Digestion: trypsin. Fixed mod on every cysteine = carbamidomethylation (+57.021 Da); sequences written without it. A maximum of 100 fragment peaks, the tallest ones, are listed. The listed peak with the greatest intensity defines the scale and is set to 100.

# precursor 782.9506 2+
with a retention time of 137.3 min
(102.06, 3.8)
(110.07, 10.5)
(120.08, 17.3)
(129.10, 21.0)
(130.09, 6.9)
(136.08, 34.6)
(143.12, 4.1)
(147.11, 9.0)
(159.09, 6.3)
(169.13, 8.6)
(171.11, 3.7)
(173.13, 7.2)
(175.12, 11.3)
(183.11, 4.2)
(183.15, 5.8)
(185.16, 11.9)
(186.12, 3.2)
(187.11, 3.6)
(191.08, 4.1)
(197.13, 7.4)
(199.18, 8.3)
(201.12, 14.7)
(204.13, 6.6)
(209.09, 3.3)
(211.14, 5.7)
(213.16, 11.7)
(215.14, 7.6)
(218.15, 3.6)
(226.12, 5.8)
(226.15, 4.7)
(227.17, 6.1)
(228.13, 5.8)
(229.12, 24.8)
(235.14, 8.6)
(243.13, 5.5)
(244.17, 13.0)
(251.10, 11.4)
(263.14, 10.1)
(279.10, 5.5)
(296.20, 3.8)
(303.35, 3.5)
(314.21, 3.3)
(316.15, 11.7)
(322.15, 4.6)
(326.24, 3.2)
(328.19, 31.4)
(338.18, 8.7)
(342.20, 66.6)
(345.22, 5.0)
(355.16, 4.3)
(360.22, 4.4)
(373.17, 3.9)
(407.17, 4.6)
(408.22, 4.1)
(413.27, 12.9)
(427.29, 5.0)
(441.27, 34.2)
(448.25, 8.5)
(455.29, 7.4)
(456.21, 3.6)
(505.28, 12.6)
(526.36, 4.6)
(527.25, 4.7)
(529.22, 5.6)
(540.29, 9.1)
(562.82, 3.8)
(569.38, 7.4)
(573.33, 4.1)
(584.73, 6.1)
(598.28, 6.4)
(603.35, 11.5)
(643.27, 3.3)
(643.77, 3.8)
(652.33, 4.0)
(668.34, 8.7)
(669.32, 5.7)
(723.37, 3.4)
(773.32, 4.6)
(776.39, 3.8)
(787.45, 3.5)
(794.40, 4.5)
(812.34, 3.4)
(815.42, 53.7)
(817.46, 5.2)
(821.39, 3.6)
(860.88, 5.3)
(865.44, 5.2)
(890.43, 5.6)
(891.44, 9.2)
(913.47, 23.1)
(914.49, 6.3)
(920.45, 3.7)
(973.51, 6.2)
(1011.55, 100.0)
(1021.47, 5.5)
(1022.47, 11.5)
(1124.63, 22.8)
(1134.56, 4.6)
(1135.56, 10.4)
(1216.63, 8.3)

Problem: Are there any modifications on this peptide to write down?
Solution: No reportable modification.

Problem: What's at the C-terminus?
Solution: K = lysine.

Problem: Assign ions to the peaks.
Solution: 147.11 -> y1; 218.15 -> y2; 360.22 -> y4; 603.35 -> y7; 815.42 -> y9; 408.22 -> y9^2; 914.49 -> y10; 1011.55 -> y11; 1124.63 -> y12; 562.82 -> y12^2; 229.12 -> b2; 342.20 -> b3; 441.27 -> b4; 129.10 -> y1-18; 130.09 -> y1-17; 201.12 -> a2; 314.21 -> a3; 413.27 -> a4; 228.13 -> int GVA; 326.24 -> int LVL; 328.19 -> int DLV; 456.21 -> int PDSGV; 527.25 -> int PDSGVA

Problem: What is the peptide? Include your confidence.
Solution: IDLVLPVPDSGVAAAK
Match confidence: confident, 99%
Alternatives: none

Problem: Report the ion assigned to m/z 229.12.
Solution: The ion b2 gives the peak at m/z 229.12; it corresponds to the first 2 residues (ID), charge 1+.

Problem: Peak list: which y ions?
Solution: y1, y2, y4, y7, y9, y10, y11 and y12.

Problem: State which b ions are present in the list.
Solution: b2, b3 and b4.